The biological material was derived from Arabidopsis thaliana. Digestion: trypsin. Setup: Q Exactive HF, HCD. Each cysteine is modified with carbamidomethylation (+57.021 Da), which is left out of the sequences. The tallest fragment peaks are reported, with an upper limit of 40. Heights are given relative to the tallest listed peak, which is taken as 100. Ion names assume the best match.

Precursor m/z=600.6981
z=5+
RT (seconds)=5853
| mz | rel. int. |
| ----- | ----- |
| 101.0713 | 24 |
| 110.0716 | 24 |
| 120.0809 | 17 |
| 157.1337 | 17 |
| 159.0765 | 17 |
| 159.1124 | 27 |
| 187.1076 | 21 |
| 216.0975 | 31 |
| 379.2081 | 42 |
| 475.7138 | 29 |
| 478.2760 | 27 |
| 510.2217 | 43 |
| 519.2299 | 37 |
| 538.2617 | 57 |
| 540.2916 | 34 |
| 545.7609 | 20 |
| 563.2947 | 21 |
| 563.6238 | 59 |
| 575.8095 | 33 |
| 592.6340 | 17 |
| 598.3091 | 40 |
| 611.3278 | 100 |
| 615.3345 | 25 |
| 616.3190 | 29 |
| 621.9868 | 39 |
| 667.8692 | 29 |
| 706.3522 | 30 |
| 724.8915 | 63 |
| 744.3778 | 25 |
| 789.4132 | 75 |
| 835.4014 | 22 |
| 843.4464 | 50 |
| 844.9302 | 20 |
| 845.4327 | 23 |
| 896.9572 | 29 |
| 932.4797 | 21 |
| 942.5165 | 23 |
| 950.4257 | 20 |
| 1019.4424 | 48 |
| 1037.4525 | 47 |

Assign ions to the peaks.
- y3 +FGR, 379.2081
- y4 +V, 478.2760
- y5 +H, 615.3345
- y6 +E, 744.3778
- y7 +V, 843.4464
- y8 +V, 942.5165
- y9^2 +H, 540.2916
- y10^2 +A, 575.8095
- y11^2 +A, 611.3278
- y12^2 +I, 667.8692
- y13^2 +N, 724.8915
- y14^2 +E, 789.4132
- y16^2 +SQ, 896.9572
- y16^3, 598.3091
- y17^2 +A, 932.4797
- y17^3, 621.9868
- b5, 538.2617
- b7 +PA, 706.3522
- b8 +E, 835.4014
- b9 +D, 950.4257
- b9^2, 475.7138
- b10 +S, 1037.4525
- b10^2, 519.2299
- y15-17^2, 844.9302
- b10-18, 1019.4424
- b10-18^2, 510.2217
- a2, 157.1337
- internal-AS, 159.0765
- internal-SV-28, 159.1124
- internal-SV, 187.1076
- internal-SQ, 216.0975
- immonium Q, 101.0713
- immonium H, 110.0716
- immonium F, 120.0809
- y15-17^2 M+1, 845.4327

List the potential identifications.
LASHEPAEDSVASQENIAAHVVEHVFGR (confidence 99%)

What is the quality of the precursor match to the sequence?
Since the calculated m/z is 600.6979, the error works out to +0.3 ppm.

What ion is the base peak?
That peak, m/z 611.3278, is y11^2: the last 11 residues (AAHVVEHVFGR), charge 2+.

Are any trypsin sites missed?
The peptide contains none.

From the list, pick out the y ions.
y3, y4, y5, y6, y7, y8, y9, y10, y11, y12, y13, y14, y16 and y17.